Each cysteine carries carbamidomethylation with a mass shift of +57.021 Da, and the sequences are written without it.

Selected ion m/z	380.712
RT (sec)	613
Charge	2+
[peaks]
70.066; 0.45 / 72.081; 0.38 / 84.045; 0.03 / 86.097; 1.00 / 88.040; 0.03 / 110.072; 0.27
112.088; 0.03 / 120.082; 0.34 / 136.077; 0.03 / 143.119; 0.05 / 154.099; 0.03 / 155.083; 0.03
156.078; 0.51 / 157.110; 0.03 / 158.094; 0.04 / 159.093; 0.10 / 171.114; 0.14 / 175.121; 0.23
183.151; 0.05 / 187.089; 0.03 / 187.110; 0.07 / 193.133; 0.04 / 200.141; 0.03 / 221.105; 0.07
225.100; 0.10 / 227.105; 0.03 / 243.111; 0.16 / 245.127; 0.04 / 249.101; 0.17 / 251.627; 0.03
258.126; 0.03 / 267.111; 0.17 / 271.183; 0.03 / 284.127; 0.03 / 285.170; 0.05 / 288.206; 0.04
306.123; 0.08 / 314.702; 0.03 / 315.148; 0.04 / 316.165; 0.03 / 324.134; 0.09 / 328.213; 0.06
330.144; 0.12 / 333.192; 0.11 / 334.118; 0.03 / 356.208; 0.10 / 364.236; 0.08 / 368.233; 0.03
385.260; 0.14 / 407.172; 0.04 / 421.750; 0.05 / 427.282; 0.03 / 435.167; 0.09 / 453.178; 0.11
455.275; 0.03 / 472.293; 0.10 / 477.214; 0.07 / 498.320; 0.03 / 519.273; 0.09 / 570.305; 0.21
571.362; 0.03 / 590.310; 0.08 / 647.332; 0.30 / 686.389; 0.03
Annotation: y1 = 175.121; y3 = 333.192; y4 = 519.273; y5 = 590.310; y6 = 647.332; b2 = 171.114; y1-H2O = 157.110; y1-NH3 = 158.094; y2-NH3 = 245.127; y3-NH3 = 316.165; y4-NH3^2 = 251.627; a2 = 143.119; int(GAW) = 315.148; immonium L/I = 86.097; immonium R-NH3 = 112.088; immonium W = 159.093
Possible identities:
1. IGAWASR (0.99)
PTMs: none; Theoretical neutral mass: 759.4028 Da; Share of listed intensity explained: 33%; Protein: Pyridoxamine 5'-phosphate oxidase (PDX3, P38075); Protein's organism: Saccharomyces cerevisiae; Observed mass: 759.409 Da; Residues the ladder does not order: A5-S6

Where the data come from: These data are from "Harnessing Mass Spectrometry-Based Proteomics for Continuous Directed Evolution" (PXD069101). Origin (species): Saccharomyces cerevisiae. Recorded for this sample: method: nano C18 LC, Orbitrap Fusion DDA, label-free. Digestion protease: trypsin. Acquired with HCD fragmentation.